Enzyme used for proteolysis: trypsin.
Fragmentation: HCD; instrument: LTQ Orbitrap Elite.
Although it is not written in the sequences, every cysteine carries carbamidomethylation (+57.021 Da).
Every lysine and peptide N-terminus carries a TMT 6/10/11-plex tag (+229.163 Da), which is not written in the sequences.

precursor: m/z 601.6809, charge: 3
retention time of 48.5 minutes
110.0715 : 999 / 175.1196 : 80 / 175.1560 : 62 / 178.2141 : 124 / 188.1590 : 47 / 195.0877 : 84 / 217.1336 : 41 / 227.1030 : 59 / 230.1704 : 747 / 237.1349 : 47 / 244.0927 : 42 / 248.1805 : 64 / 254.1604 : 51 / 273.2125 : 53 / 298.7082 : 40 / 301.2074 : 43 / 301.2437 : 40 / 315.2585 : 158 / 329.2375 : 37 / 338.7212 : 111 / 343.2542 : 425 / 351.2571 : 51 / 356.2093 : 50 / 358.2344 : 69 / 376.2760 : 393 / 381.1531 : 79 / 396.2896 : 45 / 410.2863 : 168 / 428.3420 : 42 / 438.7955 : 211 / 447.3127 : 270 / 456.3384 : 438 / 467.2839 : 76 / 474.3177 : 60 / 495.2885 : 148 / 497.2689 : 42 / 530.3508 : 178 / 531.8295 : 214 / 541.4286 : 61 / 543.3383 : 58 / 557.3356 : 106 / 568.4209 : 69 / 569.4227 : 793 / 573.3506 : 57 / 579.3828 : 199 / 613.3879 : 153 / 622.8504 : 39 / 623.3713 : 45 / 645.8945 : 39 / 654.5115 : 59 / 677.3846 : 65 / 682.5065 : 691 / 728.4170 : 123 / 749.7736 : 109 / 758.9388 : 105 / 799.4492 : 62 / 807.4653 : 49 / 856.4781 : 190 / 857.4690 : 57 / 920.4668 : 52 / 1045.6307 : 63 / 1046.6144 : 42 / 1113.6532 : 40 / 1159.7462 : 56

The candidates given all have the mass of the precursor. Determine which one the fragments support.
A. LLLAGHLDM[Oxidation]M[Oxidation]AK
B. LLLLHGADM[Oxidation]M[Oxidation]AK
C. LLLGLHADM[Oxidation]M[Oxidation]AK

Answer: B

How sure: secure
Annotation: 110.0715 imm(H) | 569.4227 b3 | 230.1704 whole tag | 682.5065 b4 | 456.3384 b2 | 343.2542 b1 | 376.2760 y1 | 447.3127 y2 | 531.8295 b8^2+ | 438.7955 b6^2+ | 530.3508 y3-CH4SO | 410.2863 b5^2+ | 315.2585 a1 | 195.0877 internal-HG | 381.1531 internal-HGAD | 677.3846 y4-CH4SO | 541.4286 a3 | 474.3177 b7^2+ | 654.5115 a4 | 920.4668 y7-CH4SO | 244.0927 internal-GAD | 428.3420 a2